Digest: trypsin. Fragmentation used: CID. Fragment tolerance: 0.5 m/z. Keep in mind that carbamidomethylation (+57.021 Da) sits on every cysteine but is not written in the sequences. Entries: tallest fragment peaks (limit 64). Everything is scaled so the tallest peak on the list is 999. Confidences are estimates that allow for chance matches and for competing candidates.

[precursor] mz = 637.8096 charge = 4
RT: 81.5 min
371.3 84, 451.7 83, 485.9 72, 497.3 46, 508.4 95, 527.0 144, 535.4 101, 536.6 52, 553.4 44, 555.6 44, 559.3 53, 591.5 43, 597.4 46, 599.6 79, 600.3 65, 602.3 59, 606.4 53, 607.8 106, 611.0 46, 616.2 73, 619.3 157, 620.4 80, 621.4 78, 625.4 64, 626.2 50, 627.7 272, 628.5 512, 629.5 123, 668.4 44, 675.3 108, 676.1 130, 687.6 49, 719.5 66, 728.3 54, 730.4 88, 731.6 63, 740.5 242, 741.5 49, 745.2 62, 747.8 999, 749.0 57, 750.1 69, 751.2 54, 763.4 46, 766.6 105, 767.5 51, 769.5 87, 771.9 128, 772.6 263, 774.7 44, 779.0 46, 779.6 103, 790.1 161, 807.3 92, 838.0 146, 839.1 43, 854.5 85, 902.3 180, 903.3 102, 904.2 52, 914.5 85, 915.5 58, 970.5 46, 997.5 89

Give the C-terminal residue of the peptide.
Arginine [R].

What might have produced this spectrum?
SRNQLELEVENM(+15.99)GAHLNAYTSR 99%

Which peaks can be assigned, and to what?
535.4 (b9(2+)), 597.4 (y5), 676.1 (y12(2+)), 728.3 (b6), 730.4 (b12(2+)), 740.5 (y13(2+)), 790.1 (y14(2+)), 807.3 (y7-NH3), 970.5 (b8)

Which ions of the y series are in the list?
y5, y12, y13 and y14.

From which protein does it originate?
Mitochondrial-processing peptidase subunit beta (A0A8W8LKQ2), residues 100 to 121; number of other genes with the same peptide: 3.